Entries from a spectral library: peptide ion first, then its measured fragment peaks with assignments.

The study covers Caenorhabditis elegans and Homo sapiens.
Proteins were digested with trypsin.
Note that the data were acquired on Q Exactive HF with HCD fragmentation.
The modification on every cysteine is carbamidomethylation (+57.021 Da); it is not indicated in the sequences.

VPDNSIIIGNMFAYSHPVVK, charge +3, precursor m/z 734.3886
169.133/132 a2+
172.072/129 int. GN
191.118/64
197.128/228 b2+
199.180/113 int. II-CO
201.124/94 int. SI
213.087/146 int. PD
225.098/63 int. SH
227.176/77 int. II
228.171/58 y2-H2O+
246.181/264 y2+
251.122/71
285.156/134 int. IGN
296.197/142 int. PVV
299.099/74
303.112/61 int. GNM
316.177/57
327.130/264 int. PDN
388.160/81 int. YSH
396.152/153
412.184/64
414.161/213 int. PDNS
415.234/62 y7++
421.221/59 int. SHPV
431.203/63
442.303/999 y4+
459.198/117 int. AYSH
499.251/102
509.236/252
510.227/80
513.229/106 b5+
527.246/242 int. PDNSI
528.257/97
561.350/124
578.277/76
579.363/168 y5+
584.280/66
598.323/104 a6+
606.265/79
608.303/127 b6-H2O+
609.295/73 b6-NH3+
622.318/62
623.308/81
626.315/224 b6+
628.344/105
640.332/297 int. PDNSII
655.324/73
666.395/285 y6+
683.354/75
722.376/82 b7-NH3+
739.400/387 b7+
753.411/110
754.396/140
829.458/410 y7+
852.487/102 b8+
900.495/630 y8+
909.522/80
924.480/64
1023.549/214 b10+
1047.562/378 y9+
1154.592/108 b11+
1178.613/84 y10+
1349.668/144 y12+
1462.759/65 y13+
Estimated probability: 0.98

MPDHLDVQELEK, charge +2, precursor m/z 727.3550
101.071/350 imm Q
102.056/313 imm E
104.053/185 imm M
110.072/601 imm H
120.081/362
127.087/126
129.103/803 y1-H2O+
130.087/490 y1-NH3+
133.065/307
136.076/474
147.113/921 y1+
152.057/132
152.071/108
155.082/264
157.134/156
169.097/129
169.134/165
171.113/132
173.092/294
173.128/189
175.119/365
183.113/119
183.149/116
185.128/125
185.165/999
186.088/156
187.144/494
191.084/190
197.129/169
201.088/221
201.123/248
212.103/134
213.160/601
215.139/325
217.081/104
219.080/152
226.119/239
229.119/109
240.133/114
242.150/113
243.134/112
244.093/151
244.166/304
246.181/238
258.145/335 y2-H2O+
276.156/177 y2+
296.197/335
313.150/105
314.208/250
326.172/231
361.210/157
555.793/114 y9++
571.347/179
573.776/106
622.312/114
638.321/176
657.359/196
661.831/115 y11++
676.355/108
752.352/106
860.441/141 y7+
1025.487/118
1027.453/131
1065.466/105 b9+
Estimated probability: 0.99